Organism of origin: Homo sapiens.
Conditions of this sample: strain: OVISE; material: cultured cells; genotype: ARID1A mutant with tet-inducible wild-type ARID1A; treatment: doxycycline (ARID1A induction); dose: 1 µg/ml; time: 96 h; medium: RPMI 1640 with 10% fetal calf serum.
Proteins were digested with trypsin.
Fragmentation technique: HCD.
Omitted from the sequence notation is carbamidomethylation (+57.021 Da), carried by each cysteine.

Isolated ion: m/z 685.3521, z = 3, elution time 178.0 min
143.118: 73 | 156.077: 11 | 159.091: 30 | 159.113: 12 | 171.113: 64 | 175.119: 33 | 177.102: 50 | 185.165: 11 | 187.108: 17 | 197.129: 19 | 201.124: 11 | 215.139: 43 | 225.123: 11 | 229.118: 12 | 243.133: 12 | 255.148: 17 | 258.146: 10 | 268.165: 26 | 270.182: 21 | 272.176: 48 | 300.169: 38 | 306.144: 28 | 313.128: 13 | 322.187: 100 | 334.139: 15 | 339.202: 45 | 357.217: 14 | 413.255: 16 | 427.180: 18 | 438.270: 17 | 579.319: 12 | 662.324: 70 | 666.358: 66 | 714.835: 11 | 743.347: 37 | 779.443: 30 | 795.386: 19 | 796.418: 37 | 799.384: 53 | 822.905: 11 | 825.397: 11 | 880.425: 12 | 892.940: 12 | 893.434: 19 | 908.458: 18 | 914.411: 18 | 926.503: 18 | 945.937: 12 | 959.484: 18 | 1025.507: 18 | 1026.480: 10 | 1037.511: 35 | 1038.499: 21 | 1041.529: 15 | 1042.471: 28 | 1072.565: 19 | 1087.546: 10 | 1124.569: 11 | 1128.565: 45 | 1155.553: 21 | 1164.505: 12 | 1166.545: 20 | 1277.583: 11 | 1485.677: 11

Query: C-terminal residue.
Arginine (R).

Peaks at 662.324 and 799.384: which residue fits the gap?
The step is 137.060; histidine (H) has residue mass 137.059 and matches it.

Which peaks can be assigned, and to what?
175.119 (y1), 322.187 (y2), 662.324 (y5), 799.384 (y6), 914.411 (y7), 1042.471 (y8), 1155.553 (y9), 714.835 (y11++), 1485.677 (y12), 743.347 (y12++), 892.940 (y15++), 171.113 (b2), 270.182 (b3), 357.217 (b4), 339.202 (b4-H2O), 438.270 (b5-H2O), 143.118 (a2), 159.113 (int VS-CO), 187.108 (int VS), 258.146 (int LGS), 272.176 (int WL-CO), 300.169 (int WL), 159.091 (imm W), 893.434 (y15++ M+1)

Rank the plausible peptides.
AVVSVLGSWLQDHPQDFR [99%]

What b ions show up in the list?
b2, b3 and b4.

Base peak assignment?
The m/z 322.187 peak is y2, meaning the last 2 residues (FR), charge 1+.

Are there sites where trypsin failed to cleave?
No missed sites.

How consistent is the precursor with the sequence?
The computed m/z is 685.3533; the error is therefore -1.8 ppm.